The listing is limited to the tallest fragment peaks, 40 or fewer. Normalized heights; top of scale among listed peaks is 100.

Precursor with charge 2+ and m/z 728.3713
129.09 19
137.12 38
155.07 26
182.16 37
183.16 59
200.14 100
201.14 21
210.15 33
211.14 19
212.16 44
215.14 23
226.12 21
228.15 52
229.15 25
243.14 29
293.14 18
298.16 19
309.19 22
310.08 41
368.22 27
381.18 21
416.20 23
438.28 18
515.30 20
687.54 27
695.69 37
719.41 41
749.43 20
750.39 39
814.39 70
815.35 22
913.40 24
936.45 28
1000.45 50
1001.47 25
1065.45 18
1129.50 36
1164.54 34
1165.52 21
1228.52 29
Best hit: QVVESVGNQM(ox)GVGK(+8) [99%]
Precursor error: +0.1 ppm
Source protein: Serine/threonine-protein kinase RIO2 (RIOK2, Q9BVS4)
Residues whose order the peaks leave open: Q1-V2, G7-Q9, G11-V12
Fragment matches: 137.12 (y1-H2O); 155.07 (y1); 200.14 (a2); 210.15 (b2-H2O); 212.16 (y2); 228.15 (b2); 293.14 (y3-H2O); 309.19 (b3-H2O); 310.08 (b3-NH3); 368.22 (y4); 438.28 (b4-H2O); 515.30 (y5); 719.41 (p-H2O^2+); 814.39 (y8); 815.35 (y8 M+1); 913.40 (y9); 1000.45 (y10); 1001.47 (y10 M+1); 1129.50 (y11); 1228.52 (y12)

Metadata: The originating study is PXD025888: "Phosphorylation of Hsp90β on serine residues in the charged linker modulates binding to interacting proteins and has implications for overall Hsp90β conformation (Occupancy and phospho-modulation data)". Sample species: Homo sapiens. Instrument for these spectra: Orbitrap Fusion. Fragment masses are of low resolution, good to about 0.5 m/z.